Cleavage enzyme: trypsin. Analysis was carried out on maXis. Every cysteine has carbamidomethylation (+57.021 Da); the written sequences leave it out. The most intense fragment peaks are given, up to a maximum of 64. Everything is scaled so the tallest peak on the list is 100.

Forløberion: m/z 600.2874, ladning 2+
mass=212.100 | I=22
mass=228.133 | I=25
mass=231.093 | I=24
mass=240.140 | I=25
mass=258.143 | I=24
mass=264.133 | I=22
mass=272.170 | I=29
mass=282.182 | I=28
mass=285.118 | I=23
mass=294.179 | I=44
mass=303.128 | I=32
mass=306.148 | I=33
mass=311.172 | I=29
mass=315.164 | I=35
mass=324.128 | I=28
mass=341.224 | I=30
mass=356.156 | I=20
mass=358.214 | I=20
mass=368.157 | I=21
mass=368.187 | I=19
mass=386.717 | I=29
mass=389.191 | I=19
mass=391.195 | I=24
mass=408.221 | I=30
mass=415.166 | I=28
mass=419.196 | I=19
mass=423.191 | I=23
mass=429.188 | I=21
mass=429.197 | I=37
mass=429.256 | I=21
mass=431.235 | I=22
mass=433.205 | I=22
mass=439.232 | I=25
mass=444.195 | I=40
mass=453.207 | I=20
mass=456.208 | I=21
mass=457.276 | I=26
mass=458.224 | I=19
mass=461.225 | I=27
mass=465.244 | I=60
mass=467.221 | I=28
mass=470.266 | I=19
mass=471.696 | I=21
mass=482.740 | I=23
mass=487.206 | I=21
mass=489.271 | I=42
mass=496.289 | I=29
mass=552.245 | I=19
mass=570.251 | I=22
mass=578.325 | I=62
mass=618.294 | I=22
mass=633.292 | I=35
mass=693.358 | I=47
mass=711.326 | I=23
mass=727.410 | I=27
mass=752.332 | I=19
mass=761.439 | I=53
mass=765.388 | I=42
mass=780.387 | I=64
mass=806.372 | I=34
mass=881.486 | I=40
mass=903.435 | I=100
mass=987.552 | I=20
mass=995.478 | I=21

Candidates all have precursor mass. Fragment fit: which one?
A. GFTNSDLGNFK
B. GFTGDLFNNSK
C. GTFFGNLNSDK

Choice A, GFTNSDLGNFK. Matching the b and y ions to the spectrum gives 8 for A, 2 for B and 2 for C.

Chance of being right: 99%
Peak annotations:
294.18 → y2
408.22 → y3
465.24 → y4
578.33 → y5
693.36 → y6
780.39 → y7
995.48 → y9
306.15 → b3
391.20 → y3-NH3
285.12 → internal-TNS-H2O
303.13 → internal-TNS